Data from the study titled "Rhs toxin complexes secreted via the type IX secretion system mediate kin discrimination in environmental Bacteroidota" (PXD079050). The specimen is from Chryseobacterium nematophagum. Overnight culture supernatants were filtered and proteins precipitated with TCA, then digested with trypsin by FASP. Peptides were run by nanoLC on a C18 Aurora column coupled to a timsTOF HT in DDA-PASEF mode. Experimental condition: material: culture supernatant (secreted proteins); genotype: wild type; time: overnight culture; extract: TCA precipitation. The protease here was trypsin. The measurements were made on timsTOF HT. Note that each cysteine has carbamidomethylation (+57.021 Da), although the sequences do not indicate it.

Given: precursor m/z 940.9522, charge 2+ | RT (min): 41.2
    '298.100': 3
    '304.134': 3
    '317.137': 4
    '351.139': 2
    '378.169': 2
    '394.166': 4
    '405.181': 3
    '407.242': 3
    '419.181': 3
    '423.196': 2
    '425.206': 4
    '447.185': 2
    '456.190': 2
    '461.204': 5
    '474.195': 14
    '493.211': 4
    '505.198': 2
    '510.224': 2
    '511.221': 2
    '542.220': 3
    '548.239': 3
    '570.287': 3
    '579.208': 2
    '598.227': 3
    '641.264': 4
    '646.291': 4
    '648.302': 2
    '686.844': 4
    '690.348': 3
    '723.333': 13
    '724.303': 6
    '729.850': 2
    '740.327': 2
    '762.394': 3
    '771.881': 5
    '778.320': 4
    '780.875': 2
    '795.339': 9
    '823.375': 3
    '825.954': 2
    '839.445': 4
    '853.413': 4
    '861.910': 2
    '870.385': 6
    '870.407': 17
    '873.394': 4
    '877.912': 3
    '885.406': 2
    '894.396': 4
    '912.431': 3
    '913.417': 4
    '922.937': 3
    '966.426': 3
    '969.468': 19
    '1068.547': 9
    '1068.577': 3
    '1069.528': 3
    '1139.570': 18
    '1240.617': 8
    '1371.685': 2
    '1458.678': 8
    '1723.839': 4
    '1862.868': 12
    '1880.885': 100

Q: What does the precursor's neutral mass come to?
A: By the relation M = (m/z − 1.00728) × 2, M is 1879.890 Da.

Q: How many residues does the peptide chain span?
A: It has 17 residues.

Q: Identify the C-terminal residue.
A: Residue: lysine (K).

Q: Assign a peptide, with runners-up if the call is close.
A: ASYTSMTAVVFSDDMKK
Match probability: 0.99

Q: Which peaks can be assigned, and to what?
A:
b_3-H2O	304.13
b_4-H2O	405.18
b_5	510.22
y_10^2	570.29
b_6	641.26
y_6	723.33
b_7-H2O	724.30
y_13^2	729.85
b_8-H2O	795.34
y_15^2	861.91
y_7	870.41
b_9-H2O	894.40
b_9	912.43
y_8	969.47
y_9	1068.55
y_10	1139.57
y_11	1240.62
y_12	1371.69
y_13	1458.68
precursor	1880.89

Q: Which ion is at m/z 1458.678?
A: For m/z 1458.678, the assignment is y_13: the last 13 residues (SMTAVVFSDDMKK), charge 1+.